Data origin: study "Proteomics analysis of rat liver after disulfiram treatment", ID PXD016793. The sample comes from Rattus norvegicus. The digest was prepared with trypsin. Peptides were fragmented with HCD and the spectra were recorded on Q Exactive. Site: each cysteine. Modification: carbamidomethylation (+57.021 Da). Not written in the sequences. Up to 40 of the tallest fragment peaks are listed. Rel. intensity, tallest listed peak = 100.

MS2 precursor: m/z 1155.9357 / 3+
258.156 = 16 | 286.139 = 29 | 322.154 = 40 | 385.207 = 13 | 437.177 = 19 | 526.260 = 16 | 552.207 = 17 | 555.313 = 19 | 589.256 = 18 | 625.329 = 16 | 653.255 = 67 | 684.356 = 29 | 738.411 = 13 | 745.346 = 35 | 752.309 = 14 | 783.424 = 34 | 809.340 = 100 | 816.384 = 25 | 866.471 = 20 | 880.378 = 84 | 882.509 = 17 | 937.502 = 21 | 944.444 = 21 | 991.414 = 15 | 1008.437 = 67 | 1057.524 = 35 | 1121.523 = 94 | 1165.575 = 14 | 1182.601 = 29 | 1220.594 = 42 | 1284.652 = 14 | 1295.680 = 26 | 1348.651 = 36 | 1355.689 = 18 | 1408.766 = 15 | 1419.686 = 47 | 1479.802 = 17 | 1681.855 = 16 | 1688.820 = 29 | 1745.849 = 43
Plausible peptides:
  GLDVGLEVVDNALLALQGPTAAQVLQAGVTDDM(ox)R 99%
Modifications: oxidation on M33
Elemental formula: C148H249N41O52S
Calculated mass: 3464.7821 Da
Matched intensity: 91%
Bonds covered: 22 of 33
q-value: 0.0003
Source protein: Aminomethyltransferase (Amt, Q5XI85)
Residues: 167-200
Species: Rattus norvegicus
Observed mass: 3464.785 Da
Fragment ions: 258.156 -> y2-CH4SO, 286.139 -> b3, 322.154 -> y2, 385.207 -> b4, 437.177 -> y3, 552.207 -> y4, 555.313 -> b6, 589.256 -> y5-CH4SO, 653.255 -> y5, 684.356 -> b7, 745.346 -> y7-CH4SO, 783.424 -> b8, 809.340 -> y7, 816.384 -> y8-CH4SO, 880.378 -> y8, 944.444 -> y9-CH4SO, 991.414 -> y9-NH3, 1008.437 -> y9, 1057.524 -> y10-CH4SO, 1121.523 -> y10, 1165.575 -> b12-NH3, 1182.601 -> b12, 1220.594 -> y11, 1284.652 -> y12-CH4SO, 1295.680 -> b13, 1348.651 -> y12, 1355.689 -> y13-CH4SO, 1408.766 -> b14, 1419.686 -> y13, 1479.802 -> b15, 1681.855 -> y17-CH4SO, 1688.820 -> y16, 1745.849 -> y17